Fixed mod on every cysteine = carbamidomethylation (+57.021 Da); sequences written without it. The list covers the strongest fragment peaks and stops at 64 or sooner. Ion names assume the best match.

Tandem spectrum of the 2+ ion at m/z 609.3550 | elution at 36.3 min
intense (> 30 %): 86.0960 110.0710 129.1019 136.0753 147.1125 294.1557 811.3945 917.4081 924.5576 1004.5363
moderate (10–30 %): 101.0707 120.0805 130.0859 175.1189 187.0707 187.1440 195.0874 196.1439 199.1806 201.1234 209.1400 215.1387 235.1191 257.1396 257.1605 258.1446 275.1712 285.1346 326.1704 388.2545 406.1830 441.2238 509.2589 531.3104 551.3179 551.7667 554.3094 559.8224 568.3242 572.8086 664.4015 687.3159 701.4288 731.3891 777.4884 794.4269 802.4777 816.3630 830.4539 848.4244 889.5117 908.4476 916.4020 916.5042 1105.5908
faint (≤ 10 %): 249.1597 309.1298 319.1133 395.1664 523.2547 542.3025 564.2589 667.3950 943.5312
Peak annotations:
Imm-L/I 86.0960
Imm-Q 101.0707
Imm-H 110.0710
Imm-F 120.0805
a2 129.1019
y1-NH3 130.0859
Imm-Y 136.0753
y1 147.1125
internal GH 195.0874
internal HF-CO 257.1396
y2-H2O 257.1605
y2-NH3 258.1446
y2 275.1712
internal HF 285.1346
b3 294.1557
y3 388.2545
b4 441.2238
y8++ 531.3104
y4 551.3179
b5 554.3094
y9++ 559.8224
y5 664.4015
b6 667.3950
y6 777.4884
b7 830.4539
y7 924.5576
b8 943.5312
Top hit: VGHFILYLQK 0.99
Modified residues: none
Elemental formula: C60H92N14O13
Precursor mass error: -1.1 ppm
Explained intensity: 48%
Measured neutral mass: 1216.695 Da
Likely co-fragmented peptide: LTDSTLNLSVR (2+, m/z 609.84): y1 175.1189, b2 215.1387, y6 701.4288, y7 802.4777, y8 889.5117, y9 1004.5363, y10 1105.5908

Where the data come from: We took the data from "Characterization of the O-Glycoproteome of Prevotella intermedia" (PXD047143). Sample: Prevotella intermedia ATCC 25611 = DSM 20706. Experimental condition: strain: ATCC 25611. Protease: trypsin. Recorded on Orbitrap Fusion Lumos.